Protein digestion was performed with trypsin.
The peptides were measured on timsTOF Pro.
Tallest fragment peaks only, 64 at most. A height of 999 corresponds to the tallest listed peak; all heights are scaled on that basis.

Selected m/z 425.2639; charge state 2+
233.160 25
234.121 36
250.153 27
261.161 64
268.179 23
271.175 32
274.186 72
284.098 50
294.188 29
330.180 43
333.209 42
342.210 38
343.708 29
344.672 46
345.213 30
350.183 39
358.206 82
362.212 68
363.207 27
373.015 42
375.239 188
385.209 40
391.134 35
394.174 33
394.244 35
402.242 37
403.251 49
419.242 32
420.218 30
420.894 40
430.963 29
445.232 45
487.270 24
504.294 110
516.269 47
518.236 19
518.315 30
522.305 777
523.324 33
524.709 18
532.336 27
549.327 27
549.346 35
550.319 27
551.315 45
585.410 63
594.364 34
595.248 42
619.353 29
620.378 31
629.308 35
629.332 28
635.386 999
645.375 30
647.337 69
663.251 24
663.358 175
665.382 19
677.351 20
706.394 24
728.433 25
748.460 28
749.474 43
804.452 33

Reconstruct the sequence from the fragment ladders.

The precursor appears at m/z 425.2639 with charge 2+; its neutral mass is 848.513 Da.

y series | from C-terminus | start H2O + H+ (19.018):
y2 274.186: +255.168 = a gap that may be R + V (this step gives no order)
y3 375.239: +101.053 = T
y4 522.305: +147.066 = F
y5 635.386: +113.081 = L/I
y6 748.460: +113.074 = L/I
Last y ion to MH+: 101.06 = T

Putting the steps together: TLLFT{255.168}. This is not a full sequence. Read L as L or I.

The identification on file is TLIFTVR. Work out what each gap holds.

255.168 Da is VR, whose residues add up to 255.170.
Whole peptide: calculated 848.512 Da, measured 848.513.

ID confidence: 99%
Interpreted peaks:
635.386  y(5)
522.305  y(4)
375.239  y(3)
504.294  y(4)-H2O
358.206  y(3)-NH3
274.186  y(2)
261.161  IF internal
748.460  y(6)